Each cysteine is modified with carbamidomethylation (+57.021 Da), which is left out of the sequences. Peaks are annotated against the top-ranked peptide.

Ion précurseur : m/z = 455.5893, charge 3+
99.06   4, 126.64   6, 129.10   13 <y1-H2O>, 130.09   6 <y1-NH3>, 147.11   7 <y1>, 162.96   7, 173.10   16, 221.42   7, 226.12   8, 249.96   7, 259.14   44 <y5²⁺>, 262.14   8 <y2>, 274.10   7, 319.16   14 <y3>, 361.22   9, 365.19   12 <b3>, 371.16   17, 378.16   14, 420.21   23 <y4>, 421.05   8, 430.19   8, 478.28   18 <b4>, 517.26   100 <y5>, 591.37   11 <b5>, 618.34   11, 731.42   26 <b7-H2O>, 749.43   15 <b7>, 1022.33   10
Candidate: LNHLLSAVPTGDK
Confidence in the match: very strong
Mods: none
Calculated monoisotopic mass: 1363.7460 Da
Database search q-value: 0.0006
Protein: Major outer sheath protein (TDE_0405, F7IWF6)
Organism: Treponema denticola
Precursor neutral mass: 1363.746 Da
Order taken from the database: L1-H3, S6-A7

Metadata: The digest was prepared with trypsin. Instrument of acquisition: LTQ Orbitrap. The peak lists were processed by MaxQuant, which moves fragments of known charge to their 1+ m/z.